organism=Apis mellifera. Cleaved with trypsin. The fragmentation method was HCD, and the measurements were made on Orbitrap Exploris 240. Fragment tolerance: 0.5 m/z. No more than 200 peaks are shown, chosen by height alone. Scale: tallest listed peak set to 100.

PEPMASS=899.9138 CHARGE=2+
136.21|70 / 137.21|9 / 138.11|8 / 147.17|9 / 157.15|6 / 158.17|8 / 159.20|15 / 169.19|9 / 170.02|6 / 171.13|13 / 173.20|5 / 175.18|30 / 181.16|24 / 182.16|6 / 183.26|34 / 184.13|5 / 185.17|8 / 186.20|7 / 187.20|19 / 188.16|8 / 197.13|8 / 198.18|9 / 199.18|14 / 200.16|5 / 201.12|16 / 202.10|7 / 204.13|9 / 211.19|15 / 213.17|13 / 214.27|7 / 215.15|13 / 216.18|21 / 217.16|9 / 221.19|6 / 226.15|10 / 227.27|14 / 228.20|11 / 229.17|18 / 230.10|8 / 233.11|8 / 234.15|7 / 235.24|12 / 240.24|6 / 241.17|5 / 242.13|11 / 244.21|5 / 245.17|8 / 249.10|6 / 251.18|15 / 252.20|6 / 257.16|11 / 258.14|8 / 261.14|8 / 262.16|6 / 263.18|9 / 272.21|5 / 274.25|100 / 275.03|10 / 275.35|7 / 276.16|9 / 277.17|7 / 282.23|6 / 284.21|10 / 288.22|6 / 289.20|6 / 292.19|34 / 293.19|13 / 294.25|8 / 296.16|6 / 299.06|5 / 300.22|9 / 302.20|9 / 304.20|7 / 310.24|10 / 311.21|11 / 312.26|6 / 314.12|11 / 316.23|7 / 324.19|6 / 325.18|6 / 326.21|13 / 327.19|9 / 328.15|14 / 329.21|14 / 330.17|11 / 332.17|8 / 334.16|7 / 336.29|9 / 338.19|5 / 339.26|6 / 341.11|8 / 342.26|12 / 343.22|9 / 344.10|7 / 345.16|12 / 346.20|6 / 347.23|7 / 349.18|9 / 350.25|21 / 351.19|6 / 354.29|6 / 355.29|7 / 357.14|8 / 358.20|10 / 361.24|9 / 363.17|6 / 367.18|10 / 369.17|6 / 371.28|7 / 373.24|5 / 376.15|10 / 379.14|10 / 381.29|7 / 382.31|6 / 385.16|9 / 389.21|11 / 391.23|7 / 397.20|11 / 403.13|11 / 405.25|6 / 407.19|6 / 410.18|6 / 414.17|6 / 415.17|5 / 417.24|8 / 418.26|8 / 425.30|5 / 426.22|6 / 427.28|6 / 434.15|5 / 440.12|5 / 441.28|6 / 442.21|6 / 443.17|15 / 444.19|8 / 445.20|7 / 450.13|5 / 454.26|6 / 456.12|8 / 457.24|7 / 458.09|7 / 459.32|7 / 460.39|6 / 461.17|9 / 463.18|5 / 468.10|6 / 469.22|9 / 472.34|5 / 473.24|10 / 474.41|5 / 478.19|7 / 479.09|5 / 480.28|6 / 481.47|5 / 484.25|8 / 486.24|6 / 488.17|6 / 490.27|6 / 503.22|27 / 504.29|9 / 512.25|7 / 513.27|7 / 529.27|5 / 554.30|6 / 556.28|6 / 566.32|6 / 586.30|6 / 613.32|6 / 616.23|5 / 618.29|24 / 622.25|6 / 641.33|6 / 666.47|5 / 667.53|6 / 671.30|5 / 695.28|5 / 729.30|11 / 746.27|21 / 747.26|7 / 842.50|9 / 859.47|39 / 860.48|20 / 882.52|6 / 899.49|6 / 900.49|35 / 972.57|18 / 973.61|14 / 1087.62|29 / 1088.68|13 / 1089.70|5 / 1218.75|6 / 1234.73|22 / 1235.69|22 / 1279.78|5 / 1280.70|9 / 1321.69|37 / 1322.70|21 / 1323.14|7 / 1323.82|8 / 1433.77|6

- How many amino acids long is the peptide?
  It contains 15 residues.

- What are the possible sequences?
  ADYQSFDILQDNDVR [0.99]

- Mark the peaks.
  136.21: imm. Y, 157.15: y1-H2O, 158.17: y1-NH3, 159.20: a2, 169.19: b2-H2O, 175.18: y1, 187.20: b2, 274.25: y2, 332.17: b3-H2O, 350.25: b3, 351.19: b3 isotope, 371.28: y3-H2O, 389.21: y3, 461.17: b4-NH3, 478.19: b4, 486.24: y4-NH3, 503.22: y4, 504.29: y4 isotope, 618.29: y5, 695.28: b6-NH3, 746.27: y6, 747.26: y6 isotope, 842.50: y7-NH3, 859.47: y7, 860.48: y7 isotope, 972.57: y8, 973.61: y8 isotope, 1087.62: y9, 1088.68: y9 isotope, 1234.73: y10, 1321.69: y11, 1322.70: y11 isotope

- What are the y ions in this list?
  y1, y2, y3, y4, y5, y6, y7, y8, y9, y10 and y11.

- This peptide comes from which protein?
  Glutaredoxin 3 (409355, A0A7M7IS32), residues 164 to 178.